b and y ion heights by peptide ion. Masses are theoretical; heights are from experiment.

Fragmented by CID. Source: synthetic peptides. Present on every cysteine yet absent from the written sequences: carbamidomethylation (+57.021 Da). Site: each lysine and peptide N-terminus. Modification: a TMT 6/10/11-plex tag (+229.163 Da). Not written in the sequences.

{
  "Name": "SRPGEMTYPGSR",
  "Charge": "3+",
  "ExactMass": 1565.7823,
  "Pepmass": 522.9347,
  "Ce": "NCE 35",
  "msms": [[175.12, 17, "y1"], [208.62, 6, "y4²⁺"], [237.16, 15, "b2²⁺"], [262.15, 1, "y2"], [285.68, 4, "b3²⁺"], [314.19, 5, "b4²⁺"], [317.20, 4, "b1"], [319.17, 6, "y3"], [340.67, 1, "y6²⁺"], [378.71, 37, "b5²⁺"], [406.19, 3, "y7²⁺"], [416.23, 86, "y4"], [444.23, 17, "b6²⁺"], [470.71, 10, "y8²⁺"], [473.30, 21, "b2"], [494.76, 27, "b7²⁺"], [499.22, 8, "y9²⁺"], [547.75, 6, "y10²⁺"], [570.36, 3, "b3"], [576.29, 100, "b8²⁺"], [579.29, 33, "y5"], [624.82, 13, "b9²⁺"], [625.80, 13, "y11²⁺"], [627.38, 3, "b4"], [653.33, 78, "b10²⁺"], [680.34, 46, "y6"], [696.84, 59, "b11²⁺"], [756.42, 4, "b5"], [811.38, 31, "y7"], [887.46, 4, "b6"], [940.42, 1, "y8"], [988.51, 5, "b7"], [997.44, 3, "y9"], [1094.49, 10, "y10"], [1151.57, 5, "b8"]]
}

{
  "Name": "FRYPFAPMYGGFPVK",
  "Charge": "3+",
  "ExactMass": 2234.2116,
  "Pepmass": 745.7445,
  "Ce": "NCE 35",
  "msms": [[267.17, 1, "b2²⁺"], [286.70, 8, "y3²⁺"], [348.71, 1, "b3²⁺"], [360.24, 2, "y4²⁺"], [376.28, 34, "y1"], [377.24, 6, "b1"], [388.75, 1, "y5²⁺"], [397.23, 4, "b4²⁺"], [470.77, 5, "b5²⁺"], [475.34, 8, "y2"], [498.79, 2, "y7²⁺"], [506.28, 10, "b6²⁺"], [533.34, 3, "b2"], [554.81, 10, "b7²⁺"], [564.31, 1, "y8²⁺"], [572.40, 100, "y3"], [612.84, 6, "y9²⁺"], [620.33, 28, "b8²⁺"], [648.35, 3, "y10²⁺"], [696.40, 6, "b3"], [701.86, 37, "b9²⁺"], [719.47, 12, "y4"], [721.89, 6, "y11²⁺"], [730.37, 21, "b10²⁺"], [758.88, 59, "b11²⁺"], [776.49, 13, "y5"], [793.46, 1, "b4"], [832.42, 93, "b12²⁺"], [833.51, 44, "y6"], [851.95, 2, "y13²⁺"], [880.94, 3, "b13²⁺"], [930.00, 6, "y14²⁺"], [930.48, 13, "b14²⁺"], [940.52, 4, "b5"], [996.57, 12, "y7"], [1011.56, 20, "b6"], [1127.61, 3, "y8"], [1224.66, 5, "y9"], [1239.65, 5, "b8"], [1402.72, 1, "b9"], [1459.74, 1, "b10"], [1516.76, 3, "b11"], [1663.83, 5, "b12"]]
}

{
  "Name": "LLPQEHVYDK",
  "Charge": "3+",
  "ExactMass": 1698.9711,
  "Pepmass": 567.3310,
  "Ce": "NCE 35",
  "msms": [[343.25, 2, "b1"], [376.28, 17, "y1"], [377.22, 3, "y4²⁺"], [445.75, 8, "y5²⁺"], [456.34, 11, "b2"], [474.28, 100, "b6²⁺"], [491.30, 12, "y2"], [510.27, 7, "y6²⁺"], [523.81, 24, "b7²⁺"], [605.35, 5, "b8²⁺"], [622.83, 2, "y8²⁺"], [654.37, 66, "y3"], [662.86, 6, "b9²⁺"], [679.37, 2, "y9²⁺"], [681.45, 8, "b4"], [753.43, 21, "y4"], [810.49, 26, "b5"], [890.49, 2, "y5"], [947.55, 2, "b6"]]
}

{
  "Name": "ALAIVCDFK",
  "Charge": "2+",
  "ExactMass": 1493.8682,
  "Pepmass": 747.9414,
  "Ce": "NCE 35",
  "msms": [[301.21, 18, "b1"], [376.28, 9, "y1"], [414.29, 23, "b2"], [485.33, 44, "b3"], [523.34, 100, "y2"], [597.84, 3, "y8²⁺"], [598.41, 44, "b4"], [638.37, 10, "y3"], [697.48, 31, "b5"], [798.40, 35, "y4"], [857.51, 6, "b6"], [897.47, 51, "y5"], [972.54, 82, "b7"], [1010.55, 30, "y6"], [1081.59, 31, "y7"], [1119.61, 6, "b8"], [1194.68, 17, "y8"]]
}

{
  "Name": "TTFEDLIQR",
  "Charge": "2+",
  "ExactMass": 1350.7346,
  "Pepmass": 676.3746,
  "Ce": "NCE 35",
  "msms": [[529.35, 88, "y4"], [644.37, 25, "y5"], [708.38, 12, "b4"], [823.40, 100, "b5"], [920.48, 6, "y7"], [936.49, 25, "b6"], [1021.53, 19, "y8"], [1049.57, 19, "b7"], [1177.63, 19, "b8"]]
}